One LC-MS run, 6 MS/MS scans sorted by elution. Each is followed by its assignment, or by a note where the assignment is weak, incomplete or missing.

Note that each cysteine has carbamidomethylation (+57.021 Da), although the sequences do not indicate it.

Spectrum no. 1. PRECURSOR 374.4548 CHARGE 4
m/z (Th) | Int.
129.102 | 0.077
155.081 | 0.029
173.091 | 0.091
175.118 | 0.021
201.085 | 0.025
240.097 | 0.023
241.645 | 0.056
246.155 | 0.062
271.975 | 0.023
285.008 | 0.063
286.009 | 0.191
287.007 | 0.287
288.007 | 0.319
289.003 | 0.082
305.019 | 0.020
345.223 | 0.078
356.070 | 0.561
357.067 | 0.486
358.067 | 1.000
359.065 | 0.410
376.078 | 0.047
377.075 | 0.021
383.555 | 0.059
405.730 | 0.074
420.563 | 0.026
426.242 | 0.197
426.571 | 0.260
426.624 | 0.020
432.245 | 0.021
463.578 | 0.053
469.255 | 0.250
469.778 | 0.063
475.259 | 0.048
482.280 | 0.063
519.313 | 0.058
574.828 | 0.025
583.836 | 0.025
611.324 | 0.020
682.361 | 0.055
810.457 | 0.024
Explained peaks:
173.09 a2
175.12 y1
201.09 b2
241.65 y4++
246.16 y2
345.22 y3
405.73 y7++
432.25 y11+++
469.78 y8++
475.26 y12+++
482.28 y4
519.31 y9++
574.83 y10-H2O++
583.84 y10++
611.32 y5
682.36 y6
810.46 y7
Proposed peptide: AEQEVKKAEHVAR
Confidence in the match: high
Matched intensity: 15%

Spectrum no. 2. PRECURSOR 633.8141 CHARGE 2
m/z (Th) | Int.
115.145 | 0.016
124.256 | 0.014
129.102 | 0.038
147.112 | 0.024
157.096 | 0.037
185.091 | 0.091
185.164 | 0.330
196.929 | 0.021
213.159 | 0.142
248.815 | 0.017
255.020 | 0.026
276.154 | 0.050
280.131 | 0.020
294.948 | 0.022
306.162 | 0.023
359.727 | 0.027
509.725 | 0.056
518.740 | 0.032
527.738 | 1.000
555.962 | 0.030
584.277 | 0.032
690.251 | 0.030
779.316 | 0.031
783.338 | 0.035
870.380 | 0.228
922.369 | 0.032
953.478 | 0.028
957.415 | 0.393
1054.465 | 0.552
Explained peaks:
129.10 y1-H2O
147.11 y1
157.10 int(PS-CO)
185.09 int(PS)
185.16 a2
213.16 b2
276.15 y2
527.74 y9++
584.28 y10++
870.38 y7
957.42 y8
1054.47 y9
Proposed peptide: VLPSSTN(+0.98)YQEK
Confidence in the match: low
Competing matches: VLPSSTNYQ(+0.98)EK (low)
The doubt is over which residue is modified.

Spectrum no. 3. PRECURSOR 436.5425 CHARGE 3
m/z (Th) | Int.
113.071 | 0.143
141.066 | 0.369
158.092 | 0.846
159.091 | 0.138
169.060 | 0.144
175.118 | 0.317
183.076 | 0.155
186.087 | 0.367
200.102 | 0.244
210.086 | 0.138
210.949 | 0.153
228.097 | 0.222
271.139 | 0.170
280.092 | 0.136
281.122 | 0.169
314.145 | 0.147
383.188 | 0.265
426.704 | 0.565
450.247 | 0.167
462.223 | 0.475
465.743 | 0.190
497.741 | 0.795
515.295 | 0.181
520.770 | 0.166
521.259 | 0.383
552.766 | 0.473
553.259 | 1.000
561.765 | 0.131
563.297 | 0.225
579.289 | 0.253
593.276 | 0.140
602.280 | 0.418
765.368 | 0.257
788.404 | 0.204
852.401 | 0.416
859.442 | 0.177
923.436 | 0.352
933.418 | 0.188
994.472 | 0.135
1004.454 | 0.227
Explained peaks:
158.09 a2
159.09 imm W
169.06 b2-NH3
175.12 y1
186.09 b2
200.10 int(AQ)
271.14 int(AQA)
314.15 b3
383.19 y5++
426.70 y6++
450.25 y3
462.22 y7++
465.74 y8-CH4SO++
497.74 y8++
515.30 y4-CH4SO
552.77 y9-H2O++
553.26 y9-NH3++
561.77 y9++
579.29 y4
765.37 y5
788.40 y6-CH4SO
852.40 y6
859.44 y7-CH4SO
923.44 y7
994.47 y8
Proposed peptide: NAQAASWEM(+15.99)KR
Confidence in the match: high
Matched intensity: 72%

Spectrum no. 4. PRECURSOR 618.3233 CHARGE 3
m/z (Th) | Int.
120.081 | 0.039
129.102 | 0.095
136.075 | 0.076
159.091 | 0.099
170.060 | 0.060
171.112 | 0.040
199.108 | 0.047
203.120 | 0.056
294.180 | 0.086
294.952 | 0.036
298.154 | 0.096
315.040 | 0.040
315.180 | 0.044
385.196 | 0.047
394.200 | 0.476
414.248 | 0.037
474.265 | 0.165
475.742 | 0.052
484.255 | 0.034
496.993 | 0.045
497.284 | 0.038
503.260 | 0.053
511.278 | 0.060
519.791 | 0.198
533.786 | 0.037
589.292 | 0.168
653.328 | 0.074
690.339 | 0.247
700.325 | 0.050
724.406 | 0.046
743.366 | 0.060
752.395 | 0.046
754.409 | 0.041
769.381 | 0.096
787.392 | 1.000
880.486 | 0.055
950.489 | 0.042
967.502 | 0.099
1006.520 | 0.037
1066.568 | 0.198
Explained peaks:
120.08 imm F
136.08 imm Y
159.09 imm W
171.11 int(PT-CO)
199.11 int(PT)
298.15 b2-NH3
315.18 b2
385.20 y7-H2O++
394.20 y7++
414.25 b3
474.27 y4
475.74 b7-NH3++
484.26 b7++
533.79 b8++
589.29 y5
690.34 y6
769.38 y7-H2O
787.39 y7
967.50 b7
1066.57 b8
Proposed peptide: WKVKFDYVPTDTTPR
Confidence in the match: high
Matched intensity: 72%

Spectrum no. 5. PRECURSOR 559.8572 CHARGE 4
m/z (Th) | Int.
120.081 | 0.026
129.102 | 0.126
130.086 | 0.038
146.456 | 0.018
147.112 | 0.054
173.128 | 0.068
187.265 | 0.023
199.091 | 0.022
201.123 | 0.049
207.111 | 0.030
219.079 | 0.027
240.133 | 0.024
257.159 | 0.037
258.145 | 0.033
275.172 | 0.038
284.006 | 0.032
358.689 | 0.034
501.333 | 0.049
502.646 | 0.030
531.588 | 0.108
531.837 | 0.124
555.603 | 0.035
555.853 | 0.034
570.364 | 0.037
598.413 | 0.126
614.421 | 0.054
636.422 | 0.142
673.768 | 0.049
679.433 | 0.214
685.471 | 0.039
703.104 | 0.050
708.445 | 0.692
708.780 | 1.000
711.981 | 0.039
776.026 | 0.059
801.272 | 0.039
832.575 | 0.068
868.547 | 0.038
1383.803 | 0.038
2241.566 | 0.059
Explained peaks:
129.10 y1-H2O
130.09 y1-NH3
147.11 y1
173.13 a2
201.12 b2
257.16 y2-H2O
258.15 y2-NH3
275.17 y2
501.33 y4
531.59 y18++++
531.84 y18++++ 13C
555.60 precursor-NH3++++
555.85 precursor-NH3++++ 13C
598.41 y10++
614.42 y5
636.42 y16+++
679.43 y17+++
685.47 y6
708.45 y18+++
708.78 y18+++ 13C
711.98 y12++
776.03 y13++
832.58 y14++
868.55 b15++
Proposed peptide: ISEDKLKNLRIKLALLLQK
Confidence in the match: high
Matched intensity: 86%

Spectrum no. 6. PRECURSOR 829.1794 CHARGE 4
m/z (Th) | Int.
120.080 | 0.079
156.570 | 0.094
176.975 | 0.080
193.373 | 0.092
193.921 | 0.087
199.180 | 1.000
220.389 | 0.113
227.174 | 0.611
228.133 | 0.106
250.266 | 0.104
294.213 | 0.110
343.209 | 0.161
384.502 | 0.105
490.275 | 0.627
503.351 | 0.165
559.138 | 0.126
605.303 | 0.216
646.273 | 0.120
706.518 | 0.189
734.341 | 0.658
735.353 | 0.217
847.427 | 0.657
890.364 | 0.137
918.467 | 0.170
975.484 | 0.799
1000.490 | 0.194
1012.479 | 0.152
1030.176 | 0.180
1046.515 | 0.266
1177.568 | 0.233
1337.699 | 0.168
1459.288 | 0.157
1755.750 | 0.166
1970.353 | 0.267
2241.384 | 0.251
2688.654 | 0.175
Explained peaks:
120.08 imm F
199.18 a2
227.17 b2
228.13 int(LN)
343.21 y3
490.28 y4
605.30 y5
734.34 y6
847.43 y7
918.47 y8
975.48 y9
1046.52 y10
1177.57 y11
Proposed peptide: LLLNGEPELDVKTDKEDILMAGALEDFPAR selected as M+1
Confidence in the match: medium
Competing matches: LLLN(+0.98)GEPELDVKTDKEDILMAGALEDFPAR (very low)
The extra dalton could be deamidation or an isotope peak.

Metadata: The biological material was derived from Homo sapiens. Proteolysis: trypsin. The fragmentation method was HCD.